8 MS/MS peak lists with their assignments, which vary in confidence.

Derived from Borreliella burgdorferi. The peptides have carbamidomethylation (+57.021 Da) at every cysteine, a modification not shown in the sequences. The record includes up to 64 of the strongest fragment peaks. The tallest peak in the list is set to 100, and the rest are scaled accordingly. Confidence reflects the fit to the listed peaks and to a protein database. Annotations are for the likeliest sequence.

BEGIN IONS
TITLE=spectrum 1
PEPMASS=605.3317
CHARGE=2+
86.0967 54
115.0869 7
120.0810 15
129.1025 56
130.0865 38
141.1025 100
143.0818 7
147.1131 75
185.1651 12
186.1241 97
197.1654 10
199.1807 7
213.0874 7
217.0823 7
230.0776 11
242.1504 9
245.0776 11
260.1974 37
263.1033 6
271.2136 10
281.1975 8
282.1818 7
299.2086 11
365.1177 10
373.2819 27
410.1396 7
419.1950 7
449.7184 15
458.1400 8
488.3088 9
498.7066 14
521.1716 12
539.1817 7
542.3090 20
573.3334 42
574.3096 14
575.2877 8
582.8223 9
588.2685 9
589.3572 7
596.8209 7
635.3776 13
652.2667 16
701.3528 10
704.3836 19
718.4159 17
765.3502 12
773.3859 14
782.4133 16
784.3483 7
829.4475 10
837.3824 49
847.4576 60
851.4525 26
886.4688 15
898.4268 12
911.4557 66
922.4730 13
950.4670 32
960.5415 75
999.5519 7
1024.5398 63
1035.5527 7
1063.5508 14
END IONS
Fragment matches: none
Potential peptides: no peptide assigned

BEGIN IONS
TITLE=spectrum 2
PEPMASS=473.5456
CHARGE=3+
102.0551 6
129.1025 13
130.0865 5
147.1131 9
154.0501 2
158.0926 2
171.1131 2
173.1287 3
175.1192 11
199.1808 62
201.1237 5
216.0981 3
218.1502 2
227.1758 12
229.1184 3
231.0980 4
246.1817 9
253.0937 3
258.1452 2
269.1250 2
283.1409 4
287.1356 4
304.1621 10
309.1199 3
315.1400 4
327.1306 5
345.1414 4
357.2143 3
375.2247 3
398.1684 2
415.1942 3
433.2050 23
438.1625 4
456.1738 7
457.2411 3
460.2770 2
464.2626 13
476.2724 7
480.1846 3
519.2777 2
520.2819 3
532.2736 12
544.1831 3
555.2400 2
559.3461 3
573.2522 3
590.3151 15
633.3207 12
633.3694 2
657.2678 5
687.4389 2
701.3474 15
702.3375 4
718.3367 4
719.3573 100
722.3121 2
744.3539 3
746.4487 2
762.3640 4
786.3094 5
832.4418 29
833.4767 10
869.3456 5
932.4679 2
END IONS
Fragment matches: {"y1 +R": 175.1192, "y2 +E": 304.1621, "y3 +E": 433.2050, "y4 +V": 532.2736, "y5 +T": 633.3207, "y6 +E": 762.3640, "y8 +GL": 932.4679, "b5": 544.1831, "b6 +L": 657.2678, "b7 +E": 786.3094, "y1-NH3": 158.0926, "y2-NH3": 287.1356, "y3-H2O": 415.1942, "y6-H2O": 744.3539, "b5-CH4SO": 480.1846, "b7-CH4SO": 722.3121, "b8-H2O": 869.3456, "imm. E": 102.0551}
Potential peptides:
- SM[Oxidation]DHGLETVEER, probability 0.99

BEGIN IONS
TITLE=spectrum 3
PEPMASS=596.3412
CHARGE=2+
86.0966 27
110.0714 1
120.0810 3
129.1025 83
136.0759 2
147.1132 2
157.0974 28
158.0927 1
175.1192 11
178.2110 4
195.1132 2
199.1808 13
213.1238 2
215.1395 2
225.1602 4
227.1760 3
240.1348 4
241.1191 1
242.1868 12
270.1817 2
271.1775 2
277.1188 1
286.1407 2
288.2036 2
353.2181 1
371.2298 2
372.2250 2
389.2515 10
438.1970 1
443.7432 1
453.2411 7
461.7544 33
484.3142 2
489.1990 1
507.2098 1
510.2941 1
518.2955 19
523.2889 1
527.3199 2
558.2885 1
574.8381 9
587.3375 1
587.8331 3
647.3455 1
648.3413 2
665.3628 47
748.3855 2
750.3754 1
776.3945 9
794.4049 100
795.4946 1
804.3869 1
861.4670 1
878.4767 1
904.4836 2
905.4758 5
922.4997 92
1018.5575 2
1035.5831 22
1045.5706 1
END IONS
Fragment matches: {"y1 +R": 175.1192, "y2 +L": 288.2036, "y3 +T": 389.2515, "y4 +E": 518.2955, "y5 +F": 665.3628, "y6 +E": 794.4049, "y7 +K": 922.4997, "y7 2+": 461.7544, "y8 +I": 1035.5831, "y1-NH3": 158.0927, "y2-NH3": 271.1775, "y3-NH3": 372.2250, "y5-NH3": 648.3413, "y6-H2O": 776.3945, "y7-H2O": 904.4836, "y7-NH3": 905.4758, "y7-NH3 2+": 453.2411, "y8-NH3": 1018.5575, "TL internal": 215.1395, "IK internal": 242.1868, "EF internal": 277.1188, "IKE-H2O internal": 353.2181, "IKE internal": 371.2298, "EFET internal": 507.2098, "imm. L/I": 86.0966, "imm. F": 120.0810}
Potential peptides:
- [Acetyl]-IIKEFETLR via the M+1 peak, probability 0.90

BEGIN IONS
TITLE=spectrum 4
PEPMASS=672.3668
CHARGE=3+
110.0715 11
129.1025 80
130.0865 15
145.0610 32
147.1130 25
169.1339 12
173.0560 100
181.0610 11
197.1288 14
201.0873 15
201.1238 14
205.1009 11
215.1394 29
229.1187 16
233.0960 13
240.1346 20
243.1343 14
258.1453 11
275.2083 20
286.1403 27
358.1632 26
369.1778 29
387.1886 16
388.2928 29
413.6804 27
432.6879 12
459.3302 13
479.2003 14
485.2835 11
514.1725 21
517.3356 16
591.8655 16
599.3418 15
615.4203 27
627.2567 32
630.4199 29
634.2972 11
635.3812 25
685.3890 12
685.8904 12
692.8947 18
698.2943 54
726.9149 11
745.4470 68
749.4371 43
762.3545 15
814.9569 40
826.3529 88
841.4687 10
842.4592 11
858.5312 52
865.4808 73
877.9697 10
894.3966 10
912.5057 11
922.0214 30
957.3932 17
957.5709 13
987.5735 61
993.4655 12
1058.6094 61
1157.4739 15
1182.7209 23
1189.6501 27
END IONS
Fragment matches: {"y1 +K": 147.1130, "y2 +K": 275.2083, "y3 +L": 388.2928, "y4 +A": 459.3302, "y6 +GV": 615.4203, "y9 +DNI": 957.5709, "y11 +PK": 1182.7209, "y11 2+": 591.8655, "y12 2+ +S": 635.3812, "y13 2+ +D": 692.8947, "y14 2+ +L": 749.4371, "y15 2+ +M": 814.9569, "y16 2+ +T": 865.4808, "y17 2+ +I": 922.0214, "y1-H2O": 129.1025, "y1-NH3": 130.0865}
Potential peptides:
- [Acetyl]-EITMLDSPKDNIGVALKK via the M+1 peak, probability 0.99

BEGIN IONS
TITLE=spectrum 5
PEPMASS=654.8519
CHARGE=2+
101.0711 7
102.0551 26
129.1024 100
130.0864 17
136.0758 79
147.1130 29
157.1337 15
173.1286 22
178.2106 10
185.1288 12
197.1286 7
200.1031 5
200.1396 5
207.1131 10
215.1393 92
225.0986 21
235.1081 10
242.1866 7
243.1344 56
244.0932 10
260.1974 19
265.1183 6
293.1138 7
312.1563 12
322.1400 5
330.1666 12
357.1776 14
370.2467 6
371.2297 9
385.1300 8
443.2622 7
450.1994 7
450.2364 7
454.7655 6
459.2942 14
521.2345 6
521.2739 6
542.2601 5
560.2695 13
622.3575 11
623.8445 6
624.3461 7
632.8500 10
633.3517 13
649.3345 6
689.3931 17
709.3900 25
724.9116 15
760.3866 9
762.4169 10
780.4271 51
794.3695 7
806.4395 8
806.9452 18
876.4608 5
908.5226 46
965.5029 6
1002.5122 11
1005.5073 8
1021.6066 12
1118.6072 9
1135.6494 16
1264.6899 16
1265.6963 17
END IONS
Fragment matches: {"y1 +K": 147.1130, "y2 +I": 260.1974, "y4 +AQ": 459.2942, "y5 +Y": 622.3575, "y6 +S": 709.3900, "y7 +A": 780.4271, "y8 +K": 908.5226, "y8 2+": 454.7655, "y9 +L": 1021.6066, "y10 +N": 1135.6494, "y1-H2O": 129.1024, "y1-NH3": 130.0864, "y2-H2O": 242.1866, "y3-H2O": 370.2467, "y3-NH3": 371.2297, "y7-H2O": 762.4169, "ASY internal": 322.1400, "SYAQ internal": 450.1994, "KASY internal": 450.2364, "imm. Q": 101.0711, "imm. E": 102.0551, "imm. Y": 136.0758}
Potential peptides:
- [Acetyl]-ENLKASYAQIK via the M+2 peak, probability 0.60
- [Acetyl]-EN[Deamidated]LKASYAQIK via the M+1 peak, probability 0.25
The extra dalton could be deamidation or an isotope peak.

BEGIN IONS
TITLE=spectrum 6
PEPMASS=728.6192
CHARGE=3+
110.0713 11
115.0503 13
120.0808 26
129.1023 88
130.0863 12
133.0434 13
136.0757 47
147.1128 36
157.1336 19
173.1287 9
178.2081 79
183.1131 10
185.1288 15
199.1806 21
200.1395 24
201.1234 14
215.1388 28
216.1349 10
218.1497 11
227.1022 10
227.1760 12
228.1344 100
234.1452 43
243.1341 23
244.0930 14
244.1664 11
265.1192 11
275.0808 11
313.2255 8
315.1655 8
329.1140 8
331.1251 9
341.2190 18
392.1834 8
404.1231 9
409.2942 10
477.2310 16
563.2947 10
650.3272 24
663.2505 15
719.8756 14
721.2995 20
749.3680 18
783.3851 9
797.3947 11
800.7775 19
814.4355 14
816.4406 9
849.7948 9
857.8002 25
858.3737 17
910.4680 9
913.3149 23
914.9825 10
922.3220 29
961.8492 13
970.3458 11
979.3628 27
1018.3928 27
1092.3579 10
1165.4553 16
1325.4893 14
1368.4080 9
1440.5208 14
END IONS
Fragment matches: {"y1 +K": 147.1128, "y2 +S": 234.1452, "y4 +NE": 477.2310, "y6 +DE": 721.2995, "y10 2+": 663.2505, "y11 +D": 1440.5208, "y12 2+ +C": 800.7775, "y13 2+ +N": 857.8002, "y14 2+ +E": 922.3220, "b7": 858.3737, "b8 +C": 1018.3928, "b9 +F": 1165.4553, "b10 +C": 1325.4893, "y1-H2O": 129.1023, "y1-NH3": 130.0863, "y2-H2O": 216.1349, "y14-H2O 2+": 913.3149, "y15-NH3 2+": 970.3458, "NES internal": 331.1251, "ENC internal": 404.1231, "imm. H": 110.0713, "imm. F": 120.0808, "imm. C(cam)": 133.0434}
Potential peptides:
- [Acetyl]-ALLENCDCFCHDENESK via the M+1 peak, probability 0.90

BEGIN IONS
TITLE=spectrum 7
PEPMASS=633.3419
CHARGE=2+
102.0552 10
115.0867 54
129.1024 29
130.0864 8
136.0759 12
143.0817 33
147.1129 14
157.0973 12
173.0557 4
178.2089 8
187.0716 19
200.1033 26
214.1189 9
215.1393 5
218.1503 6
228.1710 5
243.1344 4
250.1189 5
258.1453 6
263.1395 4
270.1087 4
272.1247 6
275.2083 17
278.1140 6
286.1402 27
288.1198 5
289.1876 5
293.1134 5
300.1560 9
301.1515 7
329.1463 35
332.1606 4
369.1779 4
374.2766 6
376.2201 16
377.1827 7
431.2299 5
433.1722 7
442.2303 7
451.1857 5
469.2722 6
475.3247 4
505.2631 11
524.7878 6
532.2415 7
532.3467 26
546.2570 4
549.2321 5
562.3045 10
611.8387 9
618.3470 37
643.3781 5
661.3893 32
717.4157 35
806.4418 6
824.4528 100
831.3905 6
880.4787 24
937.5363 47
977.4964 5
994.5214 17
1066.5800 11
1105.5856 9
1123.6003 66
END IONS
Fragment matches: {"y1 +K": 147.1129, "y2 +K": 275.2083, "y3 +V": 374.2766, "y4 +T": 475.3247, "y5 +G": 532.3467, "y6 +E": 661.3893, "y7 +Y": 824.4528, "y8 +I": 937.5363, "y8 2+": 469.2722, "y9 +E": 1066.5800, "y10 +G": 1123.6003, "y10 2+": 562.3045, "y1-H2O": 129.1024, "y1-NH3": 130.0864, "y6-H2O": 643.3781, "y7-H2O": 806.4418, "y9-H2O 2+": 524.7878, "y10-H2O": 1105.5856, "a3": 300.1560, "GE internal": 187.0716, "EI-CO internal": 215.1393, "VK internal": 228.1710, "EI internal": 243.1344, "GTV internal": 258.1453, "EGT-H2O internal": 270.1087, "EGT internal": 288.1198, "YE internal": 293.1134, "YEGT internal": 451.1857, "imm. E": 102.0552, "imm. Y": 136.0759}
Potential peptides:
- [Acetyl]-VGEIYEGTVKK via the M+1 peak, probability 0.90

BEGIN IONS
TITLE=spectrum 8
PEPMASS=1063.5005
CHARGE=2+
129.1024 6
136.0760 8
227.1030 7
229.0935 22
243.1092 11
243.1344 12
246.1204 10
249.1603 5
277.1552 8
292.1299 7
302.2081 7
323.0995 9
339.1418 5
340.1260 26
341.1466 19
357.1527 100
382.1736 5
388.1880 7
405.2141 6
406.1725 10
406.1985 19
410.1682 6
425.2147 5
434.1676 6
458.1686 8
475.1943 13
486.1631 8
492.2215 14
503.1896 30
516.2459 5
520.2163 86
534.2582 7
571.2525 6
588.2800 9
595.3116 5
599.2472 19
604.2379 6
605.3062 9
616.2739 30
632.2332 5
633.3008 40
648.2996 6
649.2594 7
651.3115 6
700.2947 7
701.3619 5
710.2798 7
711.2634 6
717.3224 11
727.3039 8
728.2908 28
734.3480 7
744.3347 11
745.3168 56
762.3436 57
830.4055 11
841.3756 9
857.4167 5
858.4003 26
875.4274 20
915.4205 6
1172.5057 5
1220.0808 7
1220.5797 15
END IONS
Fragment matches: none
Potential peptides: no confident match